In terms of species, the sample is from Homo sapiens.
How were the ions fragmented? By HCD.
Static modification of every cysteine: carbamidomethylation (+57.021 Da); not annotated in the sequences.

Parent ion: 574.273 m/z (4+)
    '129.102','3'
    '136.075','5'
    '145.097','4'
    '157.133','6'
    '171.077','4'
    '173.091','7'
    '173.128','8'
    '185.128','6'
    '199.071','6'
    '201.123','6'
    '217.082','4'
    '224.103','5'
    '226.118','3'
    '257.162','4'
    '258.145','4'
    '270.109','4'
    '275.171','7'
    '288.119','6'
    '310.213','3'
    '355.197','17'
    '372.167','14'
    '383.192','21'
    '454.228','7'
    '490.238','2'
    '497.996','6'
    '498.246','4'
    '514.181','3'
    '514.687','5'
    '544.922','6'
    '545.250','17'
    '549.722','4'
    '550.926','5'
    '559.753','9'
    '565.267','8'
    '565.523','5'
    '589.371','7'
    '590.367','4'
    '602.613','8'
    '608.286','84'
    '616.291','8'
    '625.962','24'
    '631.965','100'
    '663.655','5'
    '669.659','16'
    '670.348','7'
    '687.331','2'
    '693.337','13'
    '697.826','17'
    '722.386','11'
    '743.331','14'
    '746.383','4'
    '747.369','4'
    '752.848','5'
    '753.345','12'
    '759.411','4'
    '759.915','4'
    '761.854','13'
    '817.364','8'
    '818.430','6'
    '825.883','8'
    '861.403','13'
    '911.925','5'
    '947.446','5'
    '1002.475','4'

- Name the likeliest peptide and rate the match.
  #1 ESALATAQQYLHTHPSGRDPD (confidence 0.99)

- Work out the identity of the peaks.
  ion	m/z
y7	743.331
y7++	372.167
y10++	559.753
y11++	616.291
y12++	697.826
y13++	761.854
y14++	825.883
y14+++	550.926
y15++	861.403
y16++	911.925
y16+++	608.286
y17++	947.446
y17+++	631.965
y18+++	669.659
y19+++	693.337
b2	217.082
b3	288.119
y13-H2O++	752.848
y13-NH3++	753.345
y14-NH3++	817.364
b2-H2O	199.071
b3-H2O	270.109
b4-H2O	383.192
b5-H2O	454.228
int(AT-CO)	145.097
int(AL-CO)	157.133
int(AT)	173.091
int(AL)	185.128
imm. Y	136.075

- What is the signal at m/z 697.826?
  Peak m/z 697.826 -> y12++: the last 12 residues (YLHTHPSGRDPD), charge 2+.

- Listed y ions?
  y7, y10, y11, y12, y13, y14, y15, y16, y17, y18 and y19.

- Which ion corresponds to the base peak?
  m/z 631.965: y17+++, the last 17 residues (ATAQQYLHTHPSGRDPD), charge 3+.